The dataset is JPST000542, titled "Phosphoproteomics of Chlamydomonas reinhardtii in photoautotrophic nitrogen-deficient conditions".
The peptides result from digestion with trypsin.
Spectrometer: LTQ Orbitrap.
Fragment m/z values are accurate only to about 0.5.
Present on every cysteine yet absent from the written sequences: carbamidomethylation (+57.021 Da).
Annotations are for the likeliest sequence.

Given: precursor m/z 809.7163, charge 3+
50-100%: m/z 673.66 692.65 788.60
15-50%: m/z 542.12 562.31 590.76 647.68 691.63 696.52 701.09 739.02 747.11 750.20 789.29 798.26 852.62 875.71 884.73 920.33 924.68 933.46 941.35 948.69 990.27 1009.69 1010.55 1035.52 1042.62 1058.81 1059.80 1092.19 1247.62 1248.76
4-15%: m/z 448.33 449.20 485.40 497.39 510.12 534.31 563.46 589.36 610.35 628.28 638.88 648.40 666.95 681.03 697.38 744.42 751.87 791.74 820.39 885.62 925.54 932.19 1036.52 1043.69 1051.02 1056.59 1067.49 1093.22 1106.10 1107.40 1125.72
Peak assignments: y10 1067.49, y11^2 590.76, y12^2 648.40, y17^2 933.46, y18^2 990.27, b5 562.31, b7 820.39, b9 1035.52, b11 1247.62, b12^2 681.03, b17^2 920.33, b18^2 948.69, y6-H3PO4 628.28, y19-H3PO4^2 1009.69, b21-H3PO4^2 1092.19, y10^2 or a5 534.31, b5 isotope 563.46, b9 isotope 1036.52, b11 isotope 1248.76
Suggested sequence: VLVHIEEQSPDIGQGVHGM(+15.99)GT(+79.97)K, probability 99%
Modifications: oxidation on M19 and phosphorylation on T21
Calculated mass: 2426.1301 Da
Precursor mass error: -1.3 ppm
Matched intensity: 29%
Bonds covered: 9 of 21
Residues the ladder does not order: V1-H4, Q8-S9, G13-H17, M19-K22